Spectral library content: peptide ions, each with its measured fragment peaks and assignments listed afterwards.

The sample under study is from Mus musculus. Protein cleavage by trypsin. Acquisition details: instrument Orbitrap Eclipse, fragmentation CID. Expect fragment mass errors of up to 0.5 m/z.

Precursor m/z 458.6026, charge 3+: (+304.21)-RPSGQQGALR
174.97; 417 <y1>
231.37; 225
305.75; 296
323.06; 278
351.58; 183
399.17; 254 <y4-NH3>
410.59; 292
415.06; 183
416.07; 982 <y4>
417.22; 200 <y4 13C>
423.77; 182
431.44; 259
432.32; 660
432.97; 333
434.57; 824
437.13; 942
437.64; 601
438.15; 448
438.89; 1182
440.16; 839
441.22; 326
442.90; 9999
444.13; 187
444.86; 831
445.83; 363
447.28; 668
448.27; 460
449.69; 1019
450.99; 458
451.64; 426
452.68; 882 <parent-H2O 3+>
503.88; 405
508.35; 427 <b7 2+>
509.89; 262
513.67; 275
522.67; 248
527.31; 220
530.14; 316
533.26; 237
544.19; 2658 <y5>
551.38; 192
553.03; 696
554.10; 191
557.03; 357
557.70; 663
558.57; 320
559.40; 259
567.69; 210
586.24; 213
586.82; 184
598.27; 246
600.55; 2551 <b9 2+>
607.24; 6371
609.50; 5595
610.66; 1667
621.36; 340
621.93; 366
622.62; 217
623.49; 257
624.41; 382
625.30; 191
731.93; 209
913.46; 457 <y9>
914.53; 192 <y9 13C>
Estimated probability: 99%

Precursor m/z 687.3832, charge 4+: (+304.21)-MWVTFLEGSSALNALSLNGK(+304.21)
312.05; 1617 <y3 2+ or b2 2+>
403.03; 3325
411.74; 1203
451.34; 2790 <y1>
476.46; 6777
485.39; 1825
508.44; 5952 <y2>
541.77; 5029
542.32; 3794
551.95; 1756
585.02; 1442
587.93; 1307
595.30; 1262
605.31; 5126
606.60; 9052
608.90; 3808
617.60; 8398 <y9 2+>
621.46; 1514
622.59; 6938 <y3>
630.66; 2113
634.85; 2734
635.46; 3000
635.98; 1300
636.71; 1504
644.01; 3359
644.92; 1198
653.13; 5795 <y10 2+>
659.40; 1942
660.39; 1883
664.55; 2744
669.82; 1831
670.53; 1391
674.07; 1385
678.47; 2080
703.84; 1933
709.21; 1582
713.04; 4336 <b10-H2O 2+>
721.56; 2428 <b3>
722.52; 2347
740.02; 1816 <y12 2+>
747.21; 1193
748.76; 9999
759.85; 6186
768.61; 7968 <y13 2+>
804.50; 2047 <b4-H2O or y5-H2O>
805.44; 3144
814.06; 4016 <b12 2+>
814.93; 1848
822.55; 4462 <y5 or b4>
824.36; 2215
825.04; 1625
832.92; 3569 <y14 2+>
833.74; 2364
889.80; 2425 <y15 2+>
906.38; 2575
906.98; 3601
954.68; 2597
963.24; 4216 <y16 2+ or b15 2+>
969.55; 4133 <b5>
970.47; 1739 <b5 13C>
988.57; 1583
998.13; 2956
1006.88; 3769 <b16 2+ or y7>
1054.43; 1161
Estimated probability: 99%

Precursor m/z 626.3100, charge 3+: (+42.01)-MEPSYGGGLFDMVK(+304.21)
275.76; 306 <y2 2+>
303.10; 1087 <b2>
304.08; 170
398.67; 304
450.33; 228
451.34; 6747 <y1>
452.20; 186 <y1 13C>
452.75; 259
457.21; 354
469.25; 234 <b4-H2O>
472.33; 192
479.73; 375
480.18; 168
512.27; 211
520.01; 212
525.44; 187
534.69; 279
543.96; 308
550.54; 2489 <y2>
553.09; 237
559.97; 289
562.64; 1110
568.71; 842
577.77; 359
586.03; 177
598.67; 238
600.40; 221
608.22; 182
609.62; 295
614.29; 1323 <y9 2+>
617.64; 208
632.30; 434 <b5-H2O>
650.28; 252 <b5>
664.29; 638
665.18; 186
678.99; 186
681.49; 476 <y3>
684.71; 217
695.94; 467 <y10 2+>
704.66; 583
707.24; 214 <b6>
713.89; 3227 <b13 2+>
720.48; 177
739.36; 182
759.38; 164
761.34; 211
777.34; 667
779.04; 526
787.92; 9999 <y12 2+>
788.60; 940
789.26; 448
795.39; 424
845.54; 277
852.53; 738 <y13 2+>
894.30; 271
934.41; 264 <b9>
940.56; 167
1023.42; 475
1025.42; 595
1081.45; 203 <b10>
1124.52; 1874
1154.47; 348
1196.32; 378
1327.45; 302 <b12>
Estimated probability: 99%